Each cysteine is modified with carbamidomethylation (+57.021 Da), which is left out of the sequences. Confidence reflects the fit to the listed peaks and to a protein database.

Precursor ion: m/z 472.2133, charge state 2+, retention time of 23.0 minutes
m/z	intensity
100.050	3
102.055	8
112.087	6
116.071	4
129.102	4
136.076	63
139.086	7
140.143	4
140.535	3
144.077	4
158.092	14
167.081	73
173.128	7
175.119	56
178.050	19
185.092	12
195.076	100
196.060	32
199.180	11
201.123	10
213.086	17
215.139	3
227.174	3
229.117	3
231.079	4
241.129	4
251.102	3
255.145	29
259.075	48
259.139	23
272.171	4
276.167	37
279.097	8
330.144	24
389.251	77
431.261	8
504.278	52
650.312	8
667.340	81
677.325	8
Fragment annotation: 102.055: a1 | 112.087: Imm-R-NH3 | 136.076: Imm-Y | 158.092: y1-NH3 | 175.119: y1 | 201.123: internal DI-CO | 213.086: b2-CH4SO | 215.139: internal IT | 229.117: internal DI | 251.102: internal YD-CO | 259.075: b2-H2O | 259.139: y2-NH3 | 276.167: y2 | 279.097: internal YD | 389.251: y3 | 504.278: y4 | 650.312: y5-NH3 | 667.340: y5
Possible identities:
* EM(+15.99)YDITR [high, 99%]
PTMs: oxidation on M2
Molecular formula: C39H62N10O15S
Precursor error: +0.4 ppm
Cleavages seen: 5 of 6
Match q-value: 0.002
Precursor neutral mass: 942.412 Da
Residues whose order the peaks leave open: E1-M2

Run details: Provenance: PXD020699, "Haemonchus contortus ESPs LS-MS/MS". Organism of origin: Haemonchus contortus. The sample: material: excretory-secretory products. Proteins were subjected to digestion with trypsin. Fragmentation by HCD; spectra measured on Q Exactive.